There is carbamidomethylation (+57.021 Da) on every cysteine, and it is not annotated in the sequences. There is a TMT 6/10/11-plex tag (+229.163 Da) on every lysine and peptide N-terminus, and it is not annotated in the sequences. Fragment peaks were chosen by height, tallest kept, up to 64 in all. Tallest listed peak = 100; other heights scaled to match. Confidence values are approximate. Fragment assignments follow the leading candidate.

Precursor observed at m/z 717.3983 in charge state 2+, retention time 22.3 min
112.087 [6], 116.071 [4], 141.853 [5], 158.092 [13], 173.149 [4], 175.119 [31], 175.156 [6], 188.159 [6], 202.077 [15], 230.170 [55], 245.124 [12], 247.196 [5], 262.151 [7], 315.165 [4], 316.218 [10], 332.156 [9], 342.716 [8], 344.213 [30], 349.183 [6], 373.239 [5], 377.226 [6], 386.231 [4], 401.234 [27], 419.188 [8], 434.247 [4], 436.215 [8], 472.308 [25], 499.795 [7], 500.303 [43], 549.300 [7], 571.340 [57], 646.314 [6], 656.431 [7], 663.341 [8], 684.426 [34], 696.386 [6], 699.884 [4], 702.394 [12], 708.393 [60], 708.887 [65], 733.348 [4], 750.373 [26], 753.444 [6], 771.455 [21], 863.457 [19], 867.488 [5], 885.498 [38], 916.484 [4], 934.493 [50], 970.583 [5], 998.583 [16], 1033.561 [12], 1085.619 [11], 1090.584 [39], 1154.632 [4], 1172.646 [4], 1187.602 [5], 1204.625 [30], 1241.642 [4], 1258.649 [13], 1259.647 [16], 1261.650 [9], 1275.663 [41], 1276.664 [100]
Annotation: 175.119 (y1); 262.151 (y2); 349.183 (y3); 436.215 (y4); 549.300 (y5); 663.341 (y6); 750.373 (y7); 863.457 (y8); 934.493 (y9); 1033.561 (y10); 1090.584 (y11); 344.213 (b1); 401.234 (b2); 500.303 (b3); 571.340 (b4); 684.426 (b5); 771.455 (b6); 885.498 (b7); 998.583 (b8); 1085.619 (b9); 1172.646 (b10); 158.092 (y1-NH3); 245.124 (y2-NH3); 332.156 (y3-NH3); 419.188 (y4-NH3); 646.314 (y6-NH3); 733.348 (y7-NH3); 916.484 (y9-H2O); 753.444 (b6-H2O); 867.488 (b7-H2O); 1154.632 (b10-H2O); 316.218 (a1); 373.239 (a2); 472.308 (a3); 656.431 (a5); 970.583 (a8); 708.393 (parent-H2O(2+)); 708.887 (parent-NH3(2+)); 315.165 (ISN internal); 112.087 (immonium R-NH3); 230.170 (whole tag)
Peptide call: NGVAISNLSSSR
Assignment confidence: very strong
Other candidates: none close
Modified residues: only the fixed ones
Chemical formula: C56[13C]4H105N18[15N]O21
Calculated monoisotopic mass: 1432.7837 Da
Explained intensity: 72%
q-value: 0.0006
Observed mass: 1432.782 Da
Order taken from the database: none

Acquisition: Sample species: Chryseobacterium sp. P567. Conditions of this sample: strain: WX1; material: cells; time: 24 h; medium: doxycycline degradation medium. Proteolysis was carried out with trypsin. Spectra from Orbitrap Exploris 480, fragmentation method HCD.